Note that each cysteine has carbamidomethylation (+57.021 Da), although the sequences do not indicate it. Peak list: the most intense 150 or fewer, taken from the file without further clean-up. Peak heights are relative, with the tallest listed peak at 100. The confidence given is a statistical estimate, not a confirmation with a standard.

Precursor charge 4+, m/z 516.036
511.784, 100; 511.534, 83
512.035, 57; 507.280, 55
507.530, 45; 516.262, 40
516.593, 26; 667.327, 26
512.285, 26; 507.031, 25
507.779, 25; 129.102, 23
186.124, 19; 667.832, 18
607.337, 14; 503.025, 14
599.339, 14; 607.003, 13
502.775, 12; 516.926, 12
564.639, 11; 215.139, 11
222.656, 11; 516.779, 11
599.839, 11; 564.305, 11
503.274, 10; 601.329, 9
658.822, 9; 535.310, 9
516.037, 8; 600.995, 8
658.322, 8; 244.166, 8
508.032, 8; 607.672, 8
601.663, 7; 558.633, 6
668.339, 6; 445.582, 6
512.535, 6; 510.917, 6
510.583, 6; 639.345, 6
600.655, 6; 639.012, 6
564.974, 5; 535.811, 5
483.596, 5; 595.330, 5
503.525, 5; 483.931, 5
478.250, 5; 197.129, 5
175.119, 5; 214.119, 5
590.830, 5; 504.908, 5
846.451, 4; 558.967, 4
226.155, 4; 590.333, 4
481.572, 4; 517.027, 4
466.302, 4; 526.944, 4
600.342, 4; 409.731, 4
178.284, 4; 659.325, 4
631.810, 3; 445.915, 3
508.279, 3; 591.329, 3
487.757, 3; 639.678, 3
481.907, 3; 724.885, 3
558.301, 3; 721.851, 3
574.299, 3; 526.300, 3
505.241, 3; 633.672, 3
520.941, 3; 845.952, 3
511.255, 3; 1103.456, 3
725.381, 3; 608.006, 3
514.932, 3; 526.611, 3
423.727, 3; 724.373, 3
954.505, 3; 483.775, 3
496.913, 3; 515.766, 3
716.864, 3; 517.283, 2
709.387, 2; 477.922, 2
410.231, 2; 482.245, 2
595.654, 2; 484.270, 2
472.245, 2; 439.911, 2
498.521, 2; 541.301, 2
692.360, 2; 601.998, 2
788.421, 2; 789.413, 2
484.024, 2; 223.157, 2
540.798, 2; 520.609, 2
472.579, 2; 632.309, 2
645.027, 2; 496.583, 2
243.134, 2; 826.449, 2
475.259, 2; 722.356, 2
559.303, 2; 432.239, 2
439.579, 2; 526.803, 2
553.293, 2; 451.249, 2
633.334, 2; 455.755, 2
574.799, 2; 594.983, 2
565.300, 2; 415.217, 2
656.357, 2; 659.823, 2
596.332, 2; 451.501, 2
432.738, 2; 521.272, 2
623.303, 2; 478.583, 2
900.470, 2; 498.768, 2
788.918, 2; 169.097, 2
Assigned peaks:
  244.166 y2+
  535.310 y9++
  599.339 y10++
  445.582 y11+++
  724.885 y12++
  483.596 y12+++
  789.413 y13++
  526.611 y13+++
  845.952 y14++
  564.305 y14+++
  607.003 y15+++
  483.775 y16++++
  243.134 b2+
  639.012 b16+++
  129.102 y1-H2O+
  226.155 y2-H2O+
  526.300 y9-H2O++
  590.333 y10-H2O++
  590.830 y10-NH3++
  466.302 b4-H2O+
  709.387 b6-H2O+
  846.451 b7-H2O+
  423.727 b7-H2O++
  487.757 b8-H2O++
  215.139 a2+
  511.534 precursor-H2O++++
  511.784 precursor-NH3++++
  516.037 precursor++++
  445.915 y11+++ iso1
  483.931 y12+++ iso1
  484.024 y16++++ iso1
  484.270 y12+++ iso2
  512.035 precursor-NH3++++ iso1
  512.285 precursor-NH3++++ iso2
  512.535 precursor-NH3++++ iso3
  526.803 y9-H2O++ iso1
  526.944 y13+++ iso1
  535.811 y9++ iso1
  564.639 y14+++ iso1
  564.974 y14+++ iso2
  591.329 y10-NH3++ iso1
  599.839 y10++ iso1
  600.342 y10++ iso2
  607.337 y15+++ iso1
  607.672 y15+++ iso2
  608.006 y15+++ iso3
  639.345 b16+++ iso1
  639.678 b16+++ iso2
  725.381 y12++ iso1
Call: ELKLENHQENLRGQKPK
ID confidence: 0.99
Monoisotopic mass: 2060.1127 Da
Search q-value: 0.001
Source protein: Cell growth-regulating nucleolar protein (Lyar, Q08288)
Protein positions: 202-218
Taxon: Mus musculus
Neutral mass: 2060.115 Da

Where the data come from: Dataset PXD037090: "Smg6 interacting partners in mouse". The sample comes from Mus musculus. Sample details: material: chromatoid body from testis; genotype: Smg6 germ-cell conditional knockout (Ngn3-Cre); extract: DDX4 immunoprecipitation (chromatoid body isolation). Proteolysis: trypsin. Fragmentation: HCD; instrument: LTQ Orbitrap Elite.